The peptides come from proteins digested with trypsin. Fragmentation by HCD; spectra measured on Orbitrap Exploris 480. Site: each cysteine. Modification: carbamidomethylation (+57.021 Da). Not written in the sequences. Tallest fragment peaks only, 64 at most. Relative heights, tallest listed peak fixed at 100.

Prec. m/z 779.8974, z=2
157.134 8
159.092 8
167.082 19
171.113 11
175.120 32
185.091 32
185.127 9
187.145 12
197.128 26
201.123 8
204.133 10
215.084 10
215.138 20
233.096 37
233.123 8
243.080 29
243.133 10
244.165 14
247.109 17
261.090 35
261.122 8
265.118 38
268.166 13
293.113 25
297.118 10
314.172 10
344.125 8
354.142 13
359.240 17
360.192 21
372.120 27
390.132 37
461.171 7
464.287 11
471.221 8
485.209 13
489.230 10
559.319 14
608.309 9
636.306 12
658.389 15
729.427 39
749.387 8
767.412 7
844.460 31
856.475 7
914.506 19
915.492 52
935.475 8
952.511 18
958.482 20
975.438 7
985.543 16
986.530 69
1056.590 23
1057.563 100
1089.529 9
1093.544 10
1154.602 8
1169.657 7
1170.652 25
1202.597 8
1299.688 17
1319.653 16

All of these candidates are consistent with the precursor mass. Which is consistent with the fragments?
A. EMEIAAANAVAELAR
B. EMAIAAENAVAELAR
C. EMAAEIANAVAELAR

Answer: A (EMEIAAANAVAELAR).

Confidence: almost certain, 99%
Peak annotations:
175.120: y1
233.096: a2
243.080: b2-H2O
261.090: b2
314.172: int. EIA
359.240: y3
372.120: b3-H2O
390.132: b3
485.209: b4-H2O
559.319: y5
658.389: y6
729.427: y7
914.506: y9
985.543: y10
1056.590: y11
1169.657: y12